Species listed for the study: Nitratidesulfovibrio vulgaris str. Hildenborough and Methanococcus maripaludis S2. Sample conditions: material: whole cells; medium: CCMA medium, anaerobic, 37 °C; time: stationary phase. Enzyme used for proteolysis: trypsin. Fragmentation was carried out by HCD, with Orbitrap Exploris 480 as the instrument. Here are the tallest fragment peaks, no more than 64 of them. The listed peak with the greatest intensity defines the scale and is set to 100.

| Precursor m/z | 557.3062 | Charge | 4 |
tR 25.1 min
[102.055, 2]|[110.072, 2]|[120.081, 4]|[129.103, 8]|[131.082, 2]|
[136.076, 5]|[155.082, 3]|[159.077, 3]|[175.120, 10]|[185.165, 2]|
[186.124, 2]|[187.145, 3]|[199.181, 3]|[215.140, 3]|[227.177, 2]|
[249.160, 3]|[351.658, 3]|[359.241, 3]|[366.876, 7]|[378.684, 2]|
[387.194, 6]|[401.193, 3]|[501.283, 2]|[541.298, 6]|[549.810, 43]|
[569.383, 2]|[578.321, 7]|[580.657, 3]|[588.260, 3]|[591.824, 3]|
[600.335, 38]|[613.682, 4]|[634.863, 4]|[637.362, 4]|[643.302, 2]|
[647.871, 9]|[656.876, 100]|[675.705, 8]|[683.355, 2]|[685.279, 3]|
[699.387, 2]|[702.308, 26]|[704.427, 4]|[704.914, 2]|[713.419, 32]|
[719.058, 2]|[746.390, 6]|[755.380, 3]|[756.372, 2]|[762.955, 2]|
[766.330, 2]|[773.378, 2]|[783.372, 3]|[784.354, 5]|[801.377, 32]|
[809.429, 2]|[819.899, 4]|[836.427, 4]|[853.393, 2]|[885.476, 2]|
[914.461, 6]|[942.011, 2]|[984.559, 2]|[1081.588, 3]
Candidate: ASGKDENVILTPVRPMTLER, 99%
Modifications: none; Formula: C95H164N28O31S; Bonds covered: 12 of 19; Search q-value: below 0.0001; Precursor neutral mass: 2225.196 Da; Stretches of unproven order: G3-K4, D5-E6, V13-R14, P15-E19
Ions assigned:
[102.055, 2] = imm E|[110.072, 2] = ?|[120.081, 4] = ?|[129.103, 8] = ?|[131.082, 2] = a2|
[136.076, 5] = ?|[155.082, 3] = ?|[159.077, 3] = b2|[175.120, 10] = y1|[185.165, 2] = ?|
[186.124, 2] = internal GK|[187.145, 3] = internal LT-CO|[199.181, 3] = internal IL-CO|[215.140, 3] = internal LT|[227.177, 2] = internal IL|
[249.160, 3] = ?|[351.658, 3] = b7²⁺|[359.241, 3] = ?|[366.876, 7] = y9³⁺|[378.684, 2] = ?|
[387.194, 6] = ?|[401.193, 3] = b8²⁺|[501.283, 2] = y8²⁺|[541.298, 6] = y9-NH3²⁺|[549.810, 43] = y9²⁺|
[569.383, 2] = ?|[578.321, 7] = ?|[580.657, 3] = ?|[588.260, 3] = b6|[591.824, 3] = y10-NH3²⁺|
[600.335, 38] = y10²⁺|[613.682, 4] = ?|[634.863, 4] = ?|[637.362, 4] = ?|[643.302, 2] = ?|
[647.871, 9] = y11-H2O²⁺|[656.876, 100] = y11²⁺|[675.705, 8] = ?|[683.355, 2] = ?|[685.279, 3] = b7-NH3|
[699.387, 2] = ?|[702.308, 26] = b7|[704.427, 4] = ?|[704.914, 2] = ?|[713.419, 32] = y12²⁺|
[719.058, 2] = y19³⁺|[746.390, 6] = y6|[755.380, 3] = ?|[756.372, 2] = ?|[762.955, 2] = y13²⁺|
[766.330, 2] = ?|[773.378, 2] = a8|[783.372, 3] = b8-H2O|[784.354, 5] = b8-NH3|[801.377, 32] = b8|
[809.429, 2] = ?|[819.899, 4] = ?|[836.427, 4] = ?|[853.393, 2] = ?|[885.476, 2] = ?|
[914.461, 6] = b9|[942.011, 2] = y16²⁺|[984.559, 2] = ?|[1081.588, 3] = y9-NH3